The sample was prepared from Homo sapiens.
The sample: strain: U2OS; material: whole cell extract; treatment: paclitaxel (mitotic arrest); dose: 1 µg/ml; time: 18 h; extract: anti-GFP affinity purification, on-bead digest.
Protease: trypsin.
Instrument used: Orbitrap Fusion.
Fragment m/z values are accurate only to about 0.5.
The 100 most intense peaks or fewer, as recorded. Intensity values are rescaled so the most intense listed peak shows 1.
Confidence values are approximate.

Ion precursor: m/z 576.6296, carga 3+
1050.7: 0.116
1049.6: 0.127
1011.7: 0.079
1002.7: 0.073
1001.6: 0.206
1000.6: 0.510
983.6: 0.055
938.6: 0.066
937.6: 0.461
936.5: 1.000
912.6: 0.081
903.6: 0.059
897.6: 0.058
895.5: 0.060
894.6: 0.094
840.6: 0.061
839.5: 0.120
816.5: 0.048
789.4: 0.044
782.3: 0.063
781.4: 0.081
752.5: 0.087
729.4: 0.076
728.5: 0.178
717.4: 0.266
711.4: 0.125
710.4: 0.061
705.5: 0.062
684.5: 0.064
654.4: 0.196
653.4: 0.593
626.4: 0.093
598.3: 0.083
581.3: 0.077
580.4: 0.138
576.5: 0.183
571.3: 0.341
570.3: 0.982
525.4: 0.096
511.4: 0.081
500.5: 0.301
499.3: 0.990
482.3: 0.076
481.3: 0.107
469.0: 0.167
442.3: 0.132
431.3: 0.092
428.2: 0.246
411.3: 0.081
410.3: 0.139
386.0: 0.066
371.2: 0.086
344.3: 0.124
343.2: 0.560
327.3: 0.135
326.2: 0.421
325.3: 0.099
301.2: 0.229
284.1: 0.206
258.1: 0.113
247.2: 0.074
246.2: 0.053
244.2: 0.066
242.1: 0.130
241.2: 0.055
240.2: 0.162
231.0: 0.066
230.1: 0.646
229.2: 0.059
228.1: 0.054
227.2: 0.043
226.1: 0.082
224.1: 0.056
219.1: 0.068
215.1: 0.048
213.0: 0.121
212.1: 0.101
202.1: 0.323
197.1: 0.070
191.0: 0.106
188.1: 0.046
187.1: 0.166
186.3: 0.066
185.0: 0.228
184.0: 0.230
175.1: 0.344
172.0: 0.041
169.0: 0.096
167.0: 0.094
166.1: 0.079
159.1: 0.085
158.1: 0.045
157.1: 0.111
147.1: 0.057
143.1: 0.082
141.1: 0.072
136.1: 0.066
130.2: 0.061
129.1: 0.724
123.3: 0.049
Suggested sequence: NDAGEKLPSVM[+15.9949]AGVPAR
Certainty: 99%
Other contenders: n/a
Modified residues: oxidation on M11 | Calculated monoisotopic mass: 1726.8672 Da | Error: -0.1 ppm | Intensity explained: 45% | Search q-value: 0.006 | Protein: WD repeat-containing protein 62 (WDR62, O43379) | Position in protein: 12-28 | Species: Homo sapiens | Neutral mass: 1726.867 Da
Ions assigned: 175.1 y1+, 246.2 y2+, 343.2 y3+, 442.3 y4+, 499.3 y5+, 570.3 y6+, 717.4 y7+, 816.5 y8+, 903.6 y9+, 1000.6 y10+, 230.1 b2+, 301.2 b3+, 728.5 b7+, 912.6 b9+, 1011.7 b10+, 157.1 y1-H2O+, 228.1 y2-H2O+, 229.2 y2-NH3+, 326.2 y3-NH3+, 212.1 b2-H2O+, 213.0 b2-NH3+, 284.1 b3-NH3+, 710.4 b7-H2O+, 202.1 a2+, 500.5 y5+ isotope, 571.3 y6+ isotope, 729.4 b7+ isotope, 1001.6 y10+ isotope